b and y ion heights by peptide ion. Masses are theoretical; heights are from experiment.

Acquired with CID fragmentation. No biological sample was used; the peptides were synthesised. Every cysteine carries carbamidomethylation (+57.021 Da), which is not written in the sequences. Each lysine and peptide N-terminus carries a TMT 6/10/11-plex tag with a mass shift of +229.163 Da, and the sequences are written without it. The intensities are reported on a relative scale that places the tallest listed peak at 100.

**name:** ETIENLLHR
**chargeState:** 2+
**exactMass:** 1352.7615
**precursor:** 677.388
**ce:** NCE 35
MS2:
• 269.677 [1] = y4²⁺
• 312.178 [9] = y2
• 359.213 [40] = b1
• 391.219 [1] = y6²⁺
• 425.262 [10] = y3
• 460.260 [29] = b2
• 498.285 [1] = y8²⁺
• 538.346 [11] = y4
• 573.345 [24] = b3
• 590.332 [22] = b8²⁺
• 652.389 [60] = y5
• 702.387 [44] = b4
• 781.432 [25] = y6
• 816.430 [35] = b5
• 894.516 [29] = y7
• 929.514 [58] = b6
• 995.563 [70] = y8
• 1042.598 [100] = b7
• 1179.657 [60] = b8
$$$$

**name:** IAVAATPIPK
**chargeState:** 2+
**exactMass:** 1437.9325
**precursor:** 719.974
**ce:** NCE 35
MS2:
• 343.254 [16] = b1
• 414.291 [25] = b2
• 513.360 [33] = b3
• 584.397 [28] = b4
• 586.413 [10] = y3
• 655.434 [41] = b5
• 683.465 [100] = y4
• 756.482 [56] = b6
• 784.513 [28] = y5
• 855.550 [19] = y6
• 926.587 [30] = y7
• 1025.656 [11] = y8
• 1096.693 [16] = y9
$$$$

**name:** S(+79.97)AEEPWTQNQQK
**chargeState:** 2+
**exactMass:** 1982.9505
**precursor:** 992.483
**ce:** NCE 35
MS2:
• 376.276 [8] = y1
• 397.169 [5] = b1
• 504.334 [5] = y2
• 597.248 [12] = b3
• 629.841 [10] = y8²⁺
• 632.393 [6] = y3
• 726.291 [50] = b4
• 746.436 [14] = y4
• 823.344 [1] = b5
• 874.494 [11] = y5
• 975.542 [19] = y6
• 1009.423 [4] = b6
• 1161.621 [3] = y7
• 1238.529 [2] = b8
• 1258.674 [100] = y8
• 1352.572 [3] = b9
• 1387.717 [17] = y9
• 1480.631 [2] = b10
• 1516.759 [5] = y10
• 1587.797 [8] = y11
• 1608.689 [3] = b11
$$$$

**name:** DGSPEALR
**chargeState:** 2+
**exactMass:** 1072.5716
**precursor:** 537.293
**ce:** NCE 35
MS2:
• 175.119 [26] = y1
• 288.203 [2] = y2
• 293.171 [2] = y5²⁺
• 345.197 [29] = b1
• 359.240 [77] = y3
• 365.198 [1] = y7²⁺
• 402.219 [7] = b2
• 488.283 [7] = y4
• 489.251 [40] = b3
• 585.336 [19] = y5
• 586.303 [7] = b4
• 672.367 [7] = y6
• 715.346 [100] = b5
• 729.389 [55] = y7
• 786.383 [71] = b6
• 899.467 [45] = b7
$$$$

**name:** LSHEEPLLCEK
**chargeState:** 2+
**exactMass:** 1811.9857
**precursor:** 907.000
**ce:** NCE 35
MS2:
• 343.254 [16] = b1
• 376.276 [15] = y1
• 430.286 [15] = b2
• 505.318 [11] = y2
• 567.345 [17] = b3
• 574.829 [1] = b8²⁺
• 665.349 [31] = y3
• 692.361 [5] = y9²⁺
• 696.388 [40] = b4
• 735.877 [9] = y10²⁺
• 778.433 [19] = y4
• 825.430 [75] = b5
• 891.517 [6] = y5
• 922.483 [2] = b6
• 988.570 [100] = y6
• 1035.567 [12] = b7
• 1117.612 [35] = y7
• 1148.651 [15] = b8
• 1246.655 [18] = y8
• 1308.682 [3] = b9
• 1383.714 [11] = y9
• 1437.724 [9] = b10
• 1470.746 [17] = y10
$$$$